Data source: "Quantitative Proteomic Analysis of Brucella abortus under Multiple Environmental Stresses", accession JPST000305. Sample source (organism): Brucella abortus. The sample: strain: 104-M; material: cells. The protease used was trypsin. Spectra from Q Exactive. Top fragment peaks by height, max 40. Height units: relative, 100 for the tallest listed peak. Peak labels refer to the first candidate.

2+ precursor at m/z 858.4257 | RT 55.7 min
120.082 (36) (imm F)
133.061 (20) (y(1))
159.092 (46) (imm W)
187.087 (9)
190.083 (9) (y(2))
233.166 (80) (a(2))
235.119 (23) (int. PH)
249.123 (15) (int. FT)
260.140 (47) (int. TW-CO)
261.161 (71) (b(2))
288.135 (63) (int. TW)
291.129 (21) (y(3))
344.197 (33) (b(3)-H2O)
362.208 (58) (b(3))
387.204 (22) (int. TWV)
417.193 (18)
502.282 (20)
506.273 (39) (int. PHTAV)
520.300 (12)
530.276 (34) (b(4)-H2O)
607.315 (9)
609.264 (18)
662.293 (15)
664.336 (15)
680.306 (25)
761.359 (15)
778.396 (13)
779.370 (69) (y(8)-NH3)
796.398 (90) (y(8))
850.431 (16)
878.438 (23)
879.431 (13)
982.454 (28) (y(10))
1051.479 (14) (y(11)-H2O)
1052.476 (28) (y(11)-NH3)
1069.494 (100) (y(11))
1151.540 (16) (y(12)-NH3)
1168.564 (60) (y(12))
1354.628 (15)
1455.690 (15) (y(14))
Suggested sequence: LFTWVSGEPHTAVTGN
Reliability: high, 99%
Modifications: none
Molecular formula: C78H114N20O24
Calculated monoisotopic mass: 1714.8315 Da
Mass error: +3.1 ppm
Bond coverage: 9 of 15
Protein match: Signal peptidase I (BruAb1_0677, Q57E82)
Observed mass: 1714.837 Da
Stretches of unproven order: L1-F2, G7-E8, P9-V13